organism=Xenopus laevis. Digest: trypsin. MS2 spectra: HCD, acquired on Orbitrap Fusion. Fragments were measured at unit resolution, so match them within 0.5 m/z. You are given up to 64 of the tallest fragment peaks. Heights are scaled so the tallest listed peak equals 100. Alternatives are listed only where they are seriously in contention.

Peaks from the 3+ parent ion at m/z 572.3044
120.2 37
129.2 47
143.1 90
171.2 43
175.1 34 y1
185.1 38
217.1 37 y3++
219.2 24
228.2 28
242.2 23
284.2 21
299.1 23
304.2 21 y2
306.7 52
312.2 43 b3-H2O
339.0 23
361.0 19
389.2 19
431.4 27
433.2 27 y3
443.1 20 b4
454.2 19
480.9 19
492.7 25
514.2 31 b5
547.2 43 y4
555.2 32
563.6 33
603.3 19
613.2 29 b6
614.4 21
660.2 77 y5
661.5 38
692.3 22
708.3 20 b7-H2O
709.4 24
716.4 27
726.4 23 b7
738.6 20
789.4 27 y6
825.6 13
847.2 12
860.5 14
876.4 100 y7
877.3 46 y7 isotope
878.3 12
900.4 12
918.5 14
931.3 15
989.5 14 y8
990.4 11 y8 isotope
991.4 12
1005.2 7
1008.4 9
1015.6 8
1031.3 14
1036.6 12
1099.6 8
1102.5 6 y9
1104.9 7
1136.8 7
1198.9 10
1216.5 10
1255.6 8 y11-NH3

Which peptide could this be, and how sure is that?
NTNLAVLISELNEER (high)

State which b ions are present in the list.
b4, b5, b6 and b7.

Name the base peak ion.
The peak at m/z 876.4 is the ion y7, which here means the last 7 residues (SELNEER), charge 1+.

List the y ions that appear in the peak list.
y1, y2, y3, y4, y5, y6, y7, y8 and y9.

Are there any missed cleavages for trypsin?
Count: 0.